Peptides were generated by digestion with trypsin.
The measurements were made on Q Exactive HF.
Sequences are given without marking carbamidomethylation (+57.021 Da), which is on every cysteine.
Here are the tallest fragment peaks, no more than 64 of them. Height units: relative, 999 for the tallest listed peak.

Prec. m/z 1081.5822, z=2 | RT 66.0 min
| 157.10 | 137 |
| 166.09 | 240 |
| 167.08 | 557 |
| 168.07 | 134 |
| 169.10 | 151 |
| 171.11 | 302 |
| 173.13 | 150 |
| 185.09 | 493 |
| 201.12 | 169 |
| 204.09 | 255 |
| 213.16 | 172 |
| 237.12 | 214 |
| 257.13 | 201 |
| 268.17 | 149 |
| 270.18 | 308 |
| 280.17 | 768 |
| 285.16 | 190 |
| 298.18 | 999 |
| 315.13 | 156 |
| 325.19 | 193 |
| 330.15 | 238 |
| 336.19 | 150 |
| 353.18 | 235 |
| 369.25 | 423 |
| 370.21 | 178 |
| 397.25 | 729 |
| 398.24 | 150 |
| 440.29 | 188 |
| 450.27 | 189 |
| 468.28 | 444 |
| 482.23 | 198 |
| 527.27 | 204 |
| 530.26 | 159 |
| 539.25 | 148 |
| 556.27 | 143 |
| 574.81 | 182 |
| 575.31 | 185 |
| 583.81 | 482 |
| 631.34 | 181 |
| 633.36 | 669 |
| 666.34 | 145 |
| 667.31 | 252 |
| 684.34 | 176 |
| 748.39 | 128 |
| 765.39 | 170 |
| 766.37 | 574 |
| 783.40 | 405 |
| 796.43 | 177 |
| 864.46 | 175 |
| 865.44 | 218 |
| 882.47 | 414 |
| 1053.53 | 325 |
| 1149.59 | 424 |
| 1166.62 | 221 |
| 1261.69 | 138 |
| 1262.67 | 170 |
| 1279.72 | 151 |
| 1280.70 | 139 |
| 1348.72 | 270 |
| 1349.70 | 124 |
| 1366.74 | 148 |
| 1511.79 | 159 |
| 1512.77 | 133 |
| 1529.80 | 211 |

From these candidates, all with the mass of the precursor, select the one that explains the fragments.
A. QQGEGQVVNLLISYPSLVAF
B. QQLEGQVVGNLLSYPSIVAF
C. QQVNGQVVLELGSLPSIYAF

Selected: B, QQLEGQVVGNLLSYPSIVAF.

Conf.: 99%
Fragment matches: 298.18 internal-PSI | 280.17 internal-PSI-H2O | 397.25 internal-PSIV | 633.36 y(6) | 766.37 b(7)-NH3 | 167.08 internal-PS-H2O | 185.09 internal-PS | 468.28 internal-PSIVA | 1149.59 b(11)-NH3 | 882.47 b(8) | 783.40 b(7) | 1053.53 b(10) | 171.11 internal-VA | 1348.72 b(13)-H2O | 667.31 b(6)-NH3 | 166.09 y(1) | 353.18 b(3)-NH3 | 1166.62 b(11) | 865.44 b(8)-NH3 | 237.12 y(2) | 1529.80 b(14) | 257.13 b(2) | 482.23 b(4)-NH3 | 285.16 internal-GQV | 370.21 b(3) | 796.43 y(7) | 684.34 b(6) | 864.46 b(8)-H2O | 213.16 internal-IV | 765.39 b(7)-H2O | 1262.67 b(12)-NH3 | 201.12 internal-LS | 1511.79 b(14)-H2O | 315.13 internal-EGQ | 336.19 y(3) | 398.24 internal-GNLL | 173.13 internal-LS-CO | 1366.74 b(13) | 556.27 b(5) | 1280.70 y(12) | 1261.69 b(12)-H2O | 157.10 internal-VG | 1512.77 b(14)-NH3 | 1349.70 b(13)-NH3